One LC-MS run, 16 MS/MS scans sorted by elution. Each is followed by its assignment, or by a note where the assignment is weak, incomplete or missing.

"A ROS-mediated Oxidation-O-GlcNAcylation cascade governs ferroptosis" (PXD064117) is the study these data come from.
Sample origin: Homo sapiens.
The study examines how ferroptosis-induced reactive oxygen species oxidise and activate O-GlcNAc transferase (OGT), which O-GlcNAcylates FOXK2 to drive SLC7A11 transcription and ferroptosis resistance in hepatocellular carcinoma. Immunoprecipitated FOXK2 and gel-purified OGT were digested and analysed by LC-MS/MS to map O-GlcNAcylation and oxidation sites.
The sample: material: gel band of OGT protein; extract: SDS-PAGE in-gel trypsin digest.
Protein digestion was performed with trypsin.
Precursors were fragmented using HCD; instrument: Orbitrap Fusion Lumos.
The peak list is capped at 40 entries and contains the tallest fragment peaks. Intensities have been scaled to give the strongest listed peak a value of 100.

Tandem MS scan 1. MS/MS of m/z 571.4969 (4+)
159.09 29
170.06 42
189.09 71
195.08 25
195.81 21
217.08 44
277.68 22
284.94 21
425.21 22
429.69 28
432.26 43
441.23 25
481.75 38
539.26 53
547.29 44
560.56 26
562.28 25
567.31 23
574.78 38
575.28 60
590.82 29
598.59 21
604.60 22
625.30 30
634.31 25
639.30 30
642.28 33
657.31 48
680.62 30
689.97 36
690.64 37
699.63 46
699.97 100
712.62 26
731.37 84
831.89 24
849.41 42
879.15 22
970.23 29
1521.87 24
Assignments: 849.41 = y7, 425.21 = y7^2, 481.75 = y8^2, 539.26 = y9^2, 574.78 = y10^2, 639.30 = y11^2
Candidate peptides: {"EM[+15.9949]DKNENEEADLDEQSSKR": 0.90}
Precursor error: -0.9 ppm
Backbone bonds with an ion: 5 of 18
Source protein: Protein phosphatase 1 regulatory subunit 12B (PPP1R12B, O60237)

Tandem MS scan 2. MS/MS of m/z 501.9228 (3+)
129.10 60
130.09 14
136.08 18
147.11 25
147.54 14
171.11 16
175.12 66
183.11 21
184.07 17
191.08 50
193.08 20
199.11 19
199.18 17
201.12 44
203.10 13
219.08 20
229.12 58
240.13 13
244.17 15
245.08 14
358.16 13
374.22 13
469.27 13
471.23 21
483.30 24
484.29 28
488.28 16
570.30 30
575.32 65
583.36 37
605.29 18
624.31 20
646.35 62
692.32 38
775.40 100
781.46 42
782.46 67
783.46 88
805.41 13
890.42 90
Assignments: 147.11 = y1, 244.17 = y2, 358.16 = b3, 129.10 = y1-H2O, 130.09 = y1-NH3
Candidate peptides: {"EEVVGLTETSSQPK": 0.60}
Further peaks fit a co-eluting peptide: RDQAVMISGESGAGK, 3+, precursor 502.58. Ions: 471.23 = b4, 570.30 = b5, 605.29 = y7, 692.32 = y8, 805.41 = y9

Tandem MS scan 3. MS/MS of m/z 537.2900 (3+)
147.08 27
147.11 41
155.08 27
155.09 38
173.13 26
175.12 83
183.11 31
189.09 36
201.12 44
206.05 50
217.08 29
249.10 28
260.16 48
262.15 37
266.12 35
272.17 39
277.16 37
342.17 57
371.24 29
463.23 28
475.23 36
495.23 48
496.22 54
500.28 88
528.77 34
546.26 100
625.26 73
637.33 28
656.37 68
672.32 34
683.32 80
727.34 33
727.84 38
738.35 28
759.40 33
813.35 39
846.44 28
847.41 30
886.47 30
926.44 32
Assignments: 175.12 = y1, 272.17 = y2, 371.24 = y3, 500.28 = y4, 656.37 = y6, 262.15 = b5-H2O^2, 201.12 = a2
Candidate peptides: {"EVSKPVGGAEGVEVPR": 0.90}
Precursor error: +0.6 ppm
Backbone bonds with an ion: 5 of 15
Source protein: Actin filament-associated protein 1-like 1 (AFAP1L1, Q8TED9)
Further peaks fit a co-eluting peptide: HQAFEAELHANADR, 3+, precursor 536.92. Ions: 266.12 = b2, 475.23 = y4, 546.26 = y5, 683.32 = y6, 813.35 = b7, 926.44 = b8

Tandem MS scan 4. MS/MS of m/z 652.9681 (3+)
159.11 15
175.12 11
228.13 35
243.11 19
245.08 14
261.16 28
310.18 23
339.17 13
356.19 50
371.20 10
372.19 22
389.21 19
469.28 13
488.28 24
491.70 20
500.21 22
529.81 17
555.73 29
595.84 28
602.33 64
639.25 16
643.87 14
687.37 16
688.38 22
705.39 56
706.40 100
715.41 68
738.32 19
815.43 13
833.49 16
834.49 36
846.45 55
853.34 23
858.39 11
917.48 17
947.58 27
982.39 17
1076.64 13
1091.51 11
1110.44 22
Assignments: 175.12 = y1, 853.34 = b8
Candidate peptides: {"[-17.0265]-QYNHAAANQNSNATSNIR": 0.60}
Further peaks fit a co-eluting peptide: M[+15.9949]SM[+15.9949]KEVDEQMLNVQNK, 3+, precursor 652.63. Ions: 261.16 = y2, 389.21 = y3, 488.28 = y4, 602.33 = y5, 639.25 = b5, 715.41 = y6, 738.32 = b6, 846.45 = y7, 982.39 = b8, 1110.44 = b9

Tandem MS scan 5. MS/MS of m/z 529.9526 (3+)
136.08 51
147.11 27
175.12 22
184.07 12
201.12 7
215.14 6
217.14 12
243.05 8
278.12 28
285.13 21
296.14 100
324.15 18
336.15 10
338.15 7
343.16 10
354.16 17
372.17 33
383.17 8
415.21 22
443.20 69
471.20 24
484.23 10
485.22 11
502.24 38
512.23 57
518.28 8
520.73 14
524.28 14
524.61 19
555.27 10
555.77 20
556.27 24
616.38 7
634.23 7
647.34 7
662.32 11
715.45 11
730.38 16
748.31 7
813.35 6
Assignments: 147.11 = y1, 518.28 = y4, 730.38 = y12^2, 502.24 = y8-NH3^2, 524.28 = p-NH3^3, 524.61 = p-NH3^3 iso1
Candidate peptides: {"KVRPSEEMLELEK": 0.90}
Precursor error: +1.4 ppm
Backbone bonds with an ion: 3 of 12
Source protein: PALM2-AKAP2 fusion protein (PALM2AKAP2, Q9Y2D5)

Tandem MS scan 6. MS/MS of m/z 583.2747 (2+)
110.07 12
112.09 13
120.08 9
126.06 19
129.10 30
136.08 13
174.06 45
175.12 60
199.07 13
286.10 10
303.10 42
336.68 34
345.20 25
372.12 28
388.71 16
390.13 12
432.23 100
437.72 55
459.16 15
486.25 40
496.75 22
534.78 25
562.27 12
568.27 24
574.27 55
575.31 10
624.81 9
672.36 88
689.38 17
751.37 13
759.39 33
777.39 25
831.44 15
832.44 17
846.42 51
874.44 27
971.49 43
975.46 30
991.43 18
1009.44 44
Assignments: 175.12 = y1, 689.38 = y5, 345.20 = y5^2, 388.71 = y6^2, 432.23 = y7^2, 496.75 = y8^2, 174.06 = b1, 303.10 = b2, 390.13 = b3, 991.43 = b8, 575.31 = y4-NH3, 672.36 = y5-NH3, 336.68 = y5-NH3^2, 759.39 = y6-NH3, 846.42 = y7-NH3, 975.46 = y8-NH3, 372.12 = b3-H2O, 459.16 = b4-H2O, 574.27 = p-H2O^2, 112.09 = immonium R-NH3, 120.08 = immonium F
Candidate peptides: {"[+42.0106]-MESSPFNRR": 0.99}
Precursor error: +0.2 ppm
Backbone bonds with an ion: 5 of 8
Source protein: LIM domain and actin-binding protein 1 (LIMA1, Q9UHB6)

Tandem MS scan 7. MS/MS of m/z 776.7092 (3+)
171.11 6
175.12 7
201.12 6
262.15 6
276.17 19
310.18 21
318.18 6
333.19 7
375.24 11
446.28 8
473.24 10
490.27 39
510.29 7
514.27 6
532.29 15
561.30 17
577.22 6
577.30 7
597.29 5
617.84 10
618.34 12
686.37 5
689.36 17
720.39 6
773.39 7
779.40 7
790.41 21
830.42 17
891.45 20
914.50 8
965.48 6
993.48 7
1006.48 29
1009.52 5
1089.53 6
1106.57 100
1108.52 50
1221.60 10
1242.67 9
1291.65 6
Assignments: 175.12 = y1, 262.15 = y2, 375.24 = y3, 490.27 = y4, 561.30 = y5, 689.36 = y6, 790.41 = y7, 891.45 = y8, 1006.48 = y9, 532.29 = b4, 686.37 = b6, 773.39 = b7, 830.42 = b8, 993.48 = b9, 1108.52 = b10, 1221.60 = b11, 473.24 = y4-NH3, 965.48 = a9, 201.12 = internal LS, 577.22 = internal PGSGYD
Candidate peptides: {"LRDFPGSGYDLTDTTQADLSR": 0.99}
Precursor error: +1.2 ppm
Backbone bonds with an ion: 16 of 20
Source protein: Leucine-rich repeat and calponin homology domain-containing protein 2 (LRCH2, Q5VUJ6)

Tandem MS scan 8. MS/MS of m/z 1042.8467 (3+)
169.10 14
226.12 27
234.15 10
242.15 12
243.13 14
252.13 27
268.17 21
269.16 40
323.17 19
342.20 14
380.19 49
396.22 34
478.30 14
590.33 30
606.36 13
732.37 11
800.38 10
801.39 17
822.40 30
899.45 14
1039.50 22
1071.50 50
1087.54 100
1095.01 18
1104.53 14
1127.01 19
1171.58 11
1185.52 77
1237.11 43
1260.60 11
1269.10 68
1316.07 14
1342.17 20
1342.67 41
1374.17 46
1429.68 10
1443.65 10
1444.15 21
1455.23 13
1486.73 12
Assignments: 234.15 = y2, 1171.58 = y10, 1071.50 = y19^2, 1269.10 = y23^2, 1374.17 = y25^2, 1486.73 = y27^2, 252.13 = b3, 380.19 = b4, 590.33 = b6, 1039.50 = y19-CH4SO^2, 1127.01 = y20-NH3^2, 1237.11 = y23-CH4SO^2, 1260.60 = y23-NH3^2, 1342.17 = y25-CH4SO^2, 268.17 = internal PAV, 323.17 = internal PPQ, 396.22 = internal PAVQ, 478.30 = internal PLPAV, 606.36 = internal PLPAVQ, 1342.67 = y25-CH4SO^2 iso1
Candidate peptides: {"GPPQPLPAVQPSGPINM[+15.9949]EETRPEGSYFSK": 0.90}
Precursor error: +1.7 ppm
Backbone bonds with an ion: 7 of 28
Source protein: PALM2-AKAP2 fusion protein (PALM2AKAP2, Q9Y2D5)

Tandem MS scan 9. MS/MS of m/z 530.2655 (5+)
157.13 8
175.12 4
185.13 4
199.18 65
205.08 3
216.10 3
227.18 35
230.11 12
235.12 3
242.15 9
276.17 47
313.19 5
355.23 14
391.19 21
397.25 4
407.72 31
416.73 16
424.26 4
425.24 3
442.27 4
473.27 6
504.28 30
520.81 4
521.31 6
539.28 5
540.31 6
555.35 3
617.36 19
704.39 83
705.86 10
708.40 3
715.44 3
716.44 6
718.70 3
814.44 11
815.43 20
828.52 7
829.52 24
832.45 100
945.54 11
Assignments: 705.86 = y12^2, 185.13 = b2, 157.13 = a2
Candidate peptides: {"LAYM[+15.9949]PHTFFIGDHANM[+15.9949]FPHLKK": 0.60}

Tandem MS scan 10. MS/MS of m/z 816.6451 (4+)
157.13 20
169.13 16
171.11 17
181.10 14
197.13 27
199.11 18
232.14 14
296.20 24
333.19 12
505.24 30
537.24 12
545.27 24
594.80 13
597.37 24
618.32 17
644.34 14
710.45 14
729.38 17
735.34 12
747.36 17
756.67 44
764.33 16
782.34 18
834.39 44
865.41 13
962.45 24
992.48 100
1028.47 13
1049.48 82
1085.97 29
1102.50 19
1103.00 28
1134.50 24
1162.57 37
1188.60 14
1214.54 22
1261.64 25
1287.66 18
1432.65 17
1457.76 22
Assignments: 232.14 = y2, 1085.97 = y18^2, 1134.50 = y19^2, 756.67 = y19^3, 597.37 = b6, 710.45 = b7, 1102.50 = y19-CH4SO^2, 1103.00 = y19-CH4SO^2 iso1
Candidate peptides: {"KVQVAALQASPPLDQDDRAFEVM[+15.9949]DEFDGR": 0.60}

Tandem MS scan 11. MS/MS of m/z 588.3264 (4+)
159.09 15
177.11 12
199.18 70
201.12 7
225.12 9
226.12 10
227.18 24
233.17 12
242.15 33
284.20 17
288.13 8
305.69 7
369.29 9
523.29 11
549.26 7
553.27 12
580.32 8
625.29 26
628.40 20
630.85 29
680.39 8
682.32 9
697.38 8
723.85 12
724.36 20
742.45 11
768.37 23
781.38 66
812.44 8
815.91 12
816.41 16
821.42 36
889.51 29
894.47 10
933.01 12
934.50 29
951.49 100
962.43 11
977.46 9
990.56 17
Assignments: 305.69 = y5^2, 630.85 = y10^2, 680.39 = y11^2, 812.44 = y13^2, 933.01 = y15^2, 697.38 = y17^3, 523.29 = y17^4, 233.17 = a2
Candidate peptides: {"LFPQLQTYVPYRPHPPQLR": 0.90}
Precursor error: +0.8 ppm
Backbone bonds with an ion: 6 of 18
Source protein: Pleckstrin homology domain-containing family A member 7 (PLEKHA7, Q6IQ23)

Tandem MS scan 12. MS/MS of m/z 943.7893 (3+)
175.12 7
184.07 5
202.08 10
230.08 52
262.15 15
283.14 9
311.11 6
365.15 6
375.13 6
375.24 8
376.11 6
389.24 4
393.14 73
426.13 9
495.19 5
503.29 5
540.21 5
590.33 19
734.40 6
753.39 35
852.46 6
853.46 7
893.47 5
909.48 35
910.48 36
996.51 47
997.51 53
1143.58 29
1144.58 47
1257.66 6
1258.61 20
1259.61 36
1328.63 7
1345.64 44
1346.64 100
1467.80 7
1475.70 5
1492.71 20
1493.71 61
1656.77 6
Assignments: 389.24 = y3, 893.47 = y7, 1257.66 = y11, 1467.80 = y13, 734.40 = y13^2, 311.11 = b2, 426.13 = b3
Candidate peptides: {"YM[+15.9949]DINFDFKGDPIGGHINNYLLEK": 0.90}
Precursor error: -0.7 ppm
Backbone bonds with an ion: 6 of 23
Source protein: Unconventional myosin-Id (MYO1D, O94832)

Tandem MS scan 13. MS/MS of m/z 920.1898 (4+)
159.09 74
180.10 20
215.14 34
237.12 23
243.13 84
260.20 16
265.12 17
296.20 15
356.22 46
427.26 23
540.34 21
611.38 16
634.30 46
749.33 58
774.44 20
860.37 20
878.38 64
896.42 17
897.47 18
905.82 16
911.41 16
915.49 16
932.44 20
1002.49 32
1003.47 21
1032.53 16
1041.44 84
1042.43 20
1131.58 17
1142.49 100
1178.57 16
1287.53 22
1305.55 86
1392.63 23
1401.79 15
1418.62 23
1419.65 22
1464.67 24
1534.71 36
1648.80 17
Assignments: 260.20 = y2, 634.30 = y6, 749.33 = y7, 878.38 = y8, 1041.44 = y9, 1142.49 = y10, 1305.55 = y11, 1418.62 = y12, 243.13 = b2, 356.22 = b3, 540.34 = b5, 611.38 = b6, 774.44 = b7, 1032.53 = b9, 860.37 = y8-H2O, 1287.53 = y11-H2O, 215.14 = a2, 237.12 = internal YT-CO, 265.12 = internal YT, 427.26 = internal ELLA, 159.09 = immonium W
Candidate peptides: {"LELLAAYEEVIREESAADWALYTYEDGSDDLK": 0.90}
Precursor error: -0.2 ppm
Backbone bonds with an ion: 14 of 31
Source protein: Drebrin (DBN1, Q16643)

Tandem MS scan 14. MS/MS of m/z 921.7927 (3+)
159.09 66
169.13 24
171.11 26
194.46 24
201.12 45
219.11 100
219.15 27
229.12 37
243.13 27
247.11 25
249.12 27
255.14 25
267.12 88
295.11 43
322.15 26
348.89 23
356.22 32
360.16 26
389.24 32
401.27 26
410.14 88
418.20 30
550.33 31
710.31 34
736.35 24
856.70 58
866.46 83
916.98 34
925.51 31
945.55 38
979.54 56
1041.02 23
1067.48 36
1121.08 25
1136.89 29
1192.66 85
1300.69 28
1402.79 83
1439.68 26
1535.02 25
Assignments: 389.24 = y3, 866.46 = y7, 979.54 = y8, 1192.66 = y11, 1402.79 = y13, 925.51 = y17^2, 1121.08 = y20^2, 295.11 = b2, 410.14 = b3, 267.12 = a2, 171.11 = internal LG, 201.12 = internal IS, 229.12 = internal DI, 243.13 = internal IE, 356.22 = internal LLE, 360.16 = internal MDI
Candidate peptides: {"YMDIEFDFKGDPLGGVISNYLLEK": 0.90}
Precursor error: +1.8 ppm
Backbone bonds with an ion: 9 of 23
Source protein: Unconventional myosin-Ib (MYO1B, O43795)

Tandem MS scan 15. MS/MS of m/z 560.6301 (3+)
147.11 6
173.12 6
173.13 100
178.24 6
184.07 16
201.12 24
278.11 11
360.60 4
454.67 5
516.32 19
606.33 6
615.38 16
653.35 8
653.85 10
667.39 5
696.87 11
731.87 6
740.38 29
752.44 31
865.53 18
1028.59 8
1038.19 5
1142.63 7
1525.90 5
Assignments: 147.11 = y1, 516.32 = y5, 615.38 = y6, 752.44 = y7, 865.53 = y8, 1028.59 = y9, 1142.63 = y10, 653.35 = y11^2, 696.87 = y12^2, 740.38 = y13^2, 201.12 = b2, 731.87 = y13-NH3^2, 173.13 = a2, 278.11 = internal YN, 653.85 = y11^2 iso1
Candidate peptides: {"SLSSYNYIHVGAQLK": 0.99}
Precursor error: +0.4 ppm
Backbone bonds with an ion: 10 of 14
Source protein: Unconventional myosin-Id (MYO1D, O94832)

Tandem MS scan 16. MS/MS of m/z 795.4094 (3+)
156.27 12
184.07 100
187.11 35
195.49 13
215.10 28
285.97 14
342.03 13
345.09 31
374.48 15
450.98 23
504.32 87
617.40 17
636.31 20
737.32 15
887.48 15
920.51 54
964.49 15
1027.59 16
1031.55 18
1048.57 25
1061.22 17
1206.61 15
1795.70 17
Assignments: 504.32 = y4, 617.40 = y5, 920.51 = y8, 1048.57 = y9, 215.10 = b2, 737.32 = b6, 1031.55 = y9-NH3, 187.11 = a2
Candidate peptides: {"DVLFM[+15.9949]DLIELMQSSELPFIK": 0.85}
Precursor error: +0.4 ppm
Backbone bonds with an ion: 6 of 19
Source protein: Unconventional myosin-Ie (MYO1E, Q12965)